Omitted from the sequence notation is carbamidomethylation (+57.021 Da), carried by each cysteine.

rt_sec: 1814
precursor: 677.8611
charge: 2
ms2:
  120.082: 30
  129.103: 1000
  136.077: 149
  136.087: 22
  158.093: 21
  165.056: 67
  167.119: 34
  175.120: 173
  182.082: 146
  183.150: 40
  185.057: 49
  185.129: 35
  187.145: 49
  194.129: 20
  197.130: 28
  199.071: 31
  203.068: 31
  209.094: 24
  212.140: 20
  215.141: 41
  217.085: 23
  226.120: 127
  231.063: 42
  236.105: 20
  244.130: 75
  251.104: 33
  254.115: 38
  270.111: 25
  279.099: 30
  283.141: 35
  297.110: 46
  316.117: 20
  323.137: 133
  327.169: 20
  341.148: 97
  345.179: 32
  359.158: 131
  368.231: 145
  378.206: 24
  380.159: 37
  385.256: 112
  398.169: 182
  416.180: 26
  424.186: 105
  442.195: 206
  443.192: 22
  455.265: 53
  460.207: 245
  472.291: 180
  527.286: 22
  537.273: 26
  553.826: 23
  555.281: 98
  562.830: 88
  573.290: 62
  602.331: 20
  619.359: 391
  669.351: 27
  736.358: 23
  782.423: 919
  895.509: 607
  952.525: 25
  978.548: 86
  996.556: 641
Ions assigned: 782.423 y6, 996.556 y8, 895.509 y7, 619.359 y5, 460.207 b4, 442.195 b4-H2O, 472.291 y4, 175.120 y1, 136.077 imm Y, 368.231 y3-NH3, 359.158 b3, 385.256 y3, 555.281 b5-H2O, 341.148 b3-H2O, 562.830 y9++, 978.548 y8-H2O, 244.130 int DK, 573.290 b5, 455.265 y4-NH3, 187.145 int TI-CO, 231.063 b2, 215.141 int TI, 345.179 int DKT, 203.068 a2, 120.082 imm F, 197.130 int TI-H2O, 378.206 int TIY, 736.358 b6, 553.826 y9-H2O++, 158.093 y1-NH3, 602.331 y5-NH3, 327.169 int DKT-H2O
Putative peptide: DDKTIYFSPIR
Reliability: 50%
Other contenders: DDKTIYFSPLR (confidence 50%)
These differ only by I and L, which have the same mass.
Observed mass: 1353.708 Da

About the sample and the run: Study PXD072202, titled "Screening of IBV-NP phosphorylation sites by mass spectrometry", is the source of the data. Species in the dataset: Influenza B virus and Influenza B virus (B/Yamanashi/61/2008). Digestion protease: trypsin. Instrument | Q Exactive.